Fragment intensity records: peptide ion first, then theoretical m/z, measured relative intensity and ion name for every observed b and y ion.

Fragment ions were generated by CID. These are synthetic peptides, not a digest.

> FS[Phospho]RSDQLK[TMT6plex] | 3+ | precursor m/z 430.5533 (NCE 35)
245.1835 6 y2^2
309.2128 5 y3^2
315.0740 2 b2
337.1207 19 b5^2
366.7263 9 y4^2
376.2757 100 y1
401.1500 28 b6^2
457.6920 8 b7^2
471.1752 2 b3
488.2929 6 y6^2
489.3598 40 y2
558.2072 6 b4
571.7921 7 y7^2
617.4184 4 y3
673.2341 3 b5
801.2927 8 b6

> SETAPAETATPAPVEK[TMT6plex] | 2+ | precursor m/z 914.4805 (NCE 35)
376.2757 5 y1
505.3183 3 y2
571.8346 7 y9^2
686.2991 8 b7
701.4395 18 y4
720.4008 62 y12^2
755.9194 11 y13^2
772.4766 3 y5
787.3469 5 b8
806.4432 7 y14^2
858.3840 11 b9
869.5294 100 y6
870.9645 30 y15^2
959.4316 23 b10
970.5771 34 y7
1041.6141 14 y8
1127.5215 5 b12
1142.6619 16 y9
1271.7045 4 y10
1323.6427 3 b14
1342.7416 1 y11
1439.7943 7 y12
1452.6853 3 b15

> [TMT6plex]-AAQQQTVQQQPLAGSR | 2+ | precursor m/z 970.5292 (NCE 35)
301.2073 15 b1
319.1725 8 y3
372.2444 18 b2
390.2096 12 y4
500.3030 29 b3
503.2936 4 y5
600.3464 100 y6
628.3616 31 b4
728.4050 36 y7
756.4202 40 b5
856.4636 25 y8
857.4678 52 b6
984.5221 43 y9
1083.5906 30 y10
1084.5948 50 b8
1184.6382 44 y11
1212.6534 32 b9
1312.6968 33 y12
1340.7120 70 b10
1437.7648 1 b11
1440.7554 23 y13
1550.8489 12 b12
1568.8140 17 y14
1621.8860 13 b13
1639.8511 25 y15
1678.9073 2 b14
1765.9395 11 b15

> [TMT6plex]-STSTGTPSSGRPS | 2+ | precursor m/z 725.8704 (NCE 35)
317.2022 8 b1
416.2252 2 y4
418.2499 7 b2
503.2572 3 y5
505.2820 8 b3
590.2892 2 y6
606.3297 10 b4
624.8227 100 b11^2
663.3511 13 b5
673.3491 11 b12^2
687.3420 29 y7
764.3987 42 b6
788.3897 4 y8
845.4112 13 y9
946.4589 10 y10
948.4836 6 b8
1033.4908 12 y11
1035.5156 4 b9
1092.5371 5 b10
1134.5386 12 y12
1248.6382 1 b11

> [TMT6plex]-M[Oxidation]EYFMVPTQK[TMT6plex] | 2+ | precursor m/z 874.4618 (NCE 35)
376.2757 22 y1
377.2056 5 b1
401.2552 2 y5^2
504.3343 6 y2
506.2482 8 b2
605.3820 6 y3
669.3115 10 b3
702.4348 100 y4
801.5032 17 y5
816.3799 9 b4
932.5436 11 y6
947.4204 11 b5
1046.4889 52 b6
1079.6121 13 y7
1242.6754 13 y8
1244.5892 2 b8
1371.7180 6 y9
1372.6478 9 b9